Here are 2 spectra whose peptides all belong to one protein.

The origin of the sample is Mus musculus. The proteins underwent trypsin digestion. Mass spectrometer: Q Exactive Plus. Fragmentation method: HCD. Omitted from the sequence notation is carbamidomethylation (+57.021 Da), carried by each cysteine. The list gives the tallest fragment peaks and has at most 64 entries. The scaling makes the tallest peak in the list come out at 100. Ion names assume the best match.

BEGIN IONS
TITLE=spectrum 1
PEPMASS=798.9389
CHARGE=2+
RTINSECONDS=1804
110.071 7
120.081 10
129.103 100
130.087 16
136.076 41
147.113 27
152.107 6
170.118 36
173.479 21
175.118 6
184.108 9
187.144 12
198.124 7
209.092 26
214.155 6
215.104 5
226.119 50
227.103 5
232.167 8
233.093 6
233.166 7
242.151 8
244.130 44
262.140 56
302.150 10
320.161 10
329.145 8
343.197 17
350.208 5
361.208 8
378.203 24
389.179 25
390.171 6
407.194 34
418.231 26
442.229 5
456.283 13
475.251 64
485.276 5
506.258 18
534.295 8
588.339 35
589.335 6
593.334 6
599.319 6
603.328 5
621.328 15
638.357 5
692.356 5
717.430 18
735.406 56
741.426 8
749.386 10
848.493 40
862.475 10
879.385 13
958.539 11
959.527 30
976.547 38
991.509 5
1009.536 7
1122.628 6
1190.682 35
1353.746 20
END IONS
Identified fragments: y1 (147.113); y2 (262.140); y3 (361.208); y4 (418.231); y5 (475.251); y6 (588.339); y7 (735.406); y8 (848.493); y9 (976.547); y10 (1190.682); y11 (1353.746); y12++ (741.426); b2 (244.130); b3 (407.194); b4 (621.328); b5 (749.386); b6 (862.475); b7 (1009.536); b8 (1122.628); y1-H2O (129.103); y1-NH3 (130.087); y3-H2O (343.197); y9-H2O (958.539); y9-NH3 (959.527); b2-H2O (226.119); b2-NH3 (227.103); b3-H2O (389.179); b3-NH3 (390.171); a4 (593.334); internal QI-CO (214.155); internal VD (215.104); internal QI (242.151); internal GGVD (329.145); internal YK(+86.04)-CO (350.208); internal YK(+86.04) (378.203); internal K(+86.04)QI (456.283); imm(F) (120.081); imm(Y) (136.076)
Best match: DKYK(+86.04)QIFLGGVDK (prob. 90%)

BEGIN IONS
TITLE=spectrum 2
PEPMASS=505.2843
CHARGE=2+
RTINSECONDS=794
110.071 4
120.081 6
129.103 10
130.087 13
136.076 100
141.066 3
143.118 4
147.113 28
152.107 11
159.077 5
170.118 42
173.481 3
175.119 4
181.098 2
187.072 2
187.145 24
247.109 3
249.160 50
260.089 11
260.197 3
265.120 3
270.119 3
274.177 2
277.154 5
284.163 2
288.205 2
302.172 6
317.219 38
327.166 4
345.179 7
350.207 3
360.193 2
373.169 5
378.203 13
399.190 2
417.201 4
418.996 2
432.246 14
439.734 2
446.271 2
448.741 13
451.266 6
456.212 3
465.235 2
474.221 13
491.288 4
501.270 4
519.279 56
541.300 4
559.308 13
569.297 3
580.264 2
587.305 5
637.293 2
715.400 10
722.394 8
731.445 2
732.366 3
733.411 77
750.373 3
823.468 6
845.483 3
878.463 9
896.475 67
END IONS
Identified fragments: y1 (147.113); y2 (260.197); y3 (317.219); y4 (432.246); y5 (519.279); y6 (733.411); y7 (896.475); y7++ (448.741); b2 (277.154); b3 (491.288); b6 (750.373); y1-H2O (129.103); y1-NH3 (130.087); y5-H2O (501.270); y6-H2O (715.400); y7-H2O (878.463); y7-H2O++ (439.734); a2 (249.160); internal SDG (260.089); internal K(+86.04)S-CO (274.177); internal K(+86.04)S-H2O (284.163); internal K(+86.04)S (302.172); internal YK(+86.04)-CO (350.207); internal YK(+86.04) (378.203); internal K(+86.04)SD-H2O (399.190); internal K(+86.04)SD (417.201); internal YK(+86.04)S (465.235); internal K(+86.04)SDG (474.221); internal YK(+86.04)SD (580.264); imm(Y) (136.076)
Best match: IYK(+86.04)SDGIK (prob. 90%)

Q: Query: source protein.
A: ADP/ATP translocase 2 (Slc25a5, P51881).

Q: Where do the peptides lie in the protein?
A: DKYKQIFLGGVDK (93-105), IYKSDGIK (164-171).

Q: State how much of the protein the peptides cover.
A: 7% (21 of 298 residues).